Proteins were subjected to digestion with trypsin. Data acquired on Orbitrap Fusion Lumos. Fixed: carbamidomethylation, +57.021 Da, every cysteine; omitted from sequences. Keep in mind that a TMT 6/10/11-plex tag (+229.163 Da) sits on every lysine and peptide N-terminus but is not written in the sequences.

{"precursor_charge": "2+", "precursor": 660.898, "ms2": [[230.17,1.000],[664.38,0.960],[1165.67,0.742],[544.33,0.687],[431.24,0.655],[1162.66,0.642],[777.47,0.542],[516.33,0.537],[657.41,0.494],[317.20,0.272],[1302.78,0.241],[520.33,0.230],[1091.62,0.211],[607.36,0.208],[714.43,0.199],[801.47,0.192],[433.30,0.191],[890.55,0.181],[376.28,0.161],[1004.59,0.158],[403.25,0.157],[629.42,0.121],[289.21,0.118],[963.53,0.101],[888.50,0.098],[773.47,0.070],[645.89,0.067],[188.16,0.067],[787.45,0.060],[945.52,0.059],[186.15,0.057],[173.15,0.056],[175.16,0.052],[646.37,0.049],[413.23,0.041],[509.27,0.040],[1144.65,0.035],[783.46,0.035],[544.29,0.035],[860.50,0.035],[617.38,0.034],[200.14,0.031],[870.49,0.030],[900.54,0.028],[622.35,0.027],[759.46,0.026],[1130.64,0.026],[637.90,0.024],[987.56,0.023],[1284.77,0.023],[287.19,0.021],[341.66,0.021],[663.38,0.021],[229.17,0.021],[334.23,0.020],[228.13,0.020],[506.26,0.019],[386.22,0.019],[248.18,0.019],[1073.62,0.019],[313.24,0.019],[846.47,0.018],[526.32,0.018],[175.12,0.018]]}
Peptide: SNLLGSSGK
Reliability: very high
Alternative assignments: none
Intensity explained: 73%
Cleavages seen: 8 of 8
Precursor neutral mass: 1319.781 Da
Explained peaks: 230.17 tag ion; 664.38 y5; 544.33 b3; 431.24 b2; 777.47 y6; 516.33 a3; 657.41 b4; 317.20 b1; 520.33 y3; 607.36 y4; 714.43 b5; 801.47 b6; 433.30 y2; 890.55 y7; 376.28 y1; 1004.59 y8; 403.25 a2; 629.42 a4; 289.21 a1; 888.50 b7; 773.47 a6; 945.52 b8; 646.37 y5-H2O; 413.23 b2-H2O; 783.46 b6-H2O; 860.50 a7; 200.14 int NL-CO; 870.49 b7-H2O; 759.46 y6-H2O; 987.56 y8-NH3; 228.13 int NL; 526.32 b3-H2O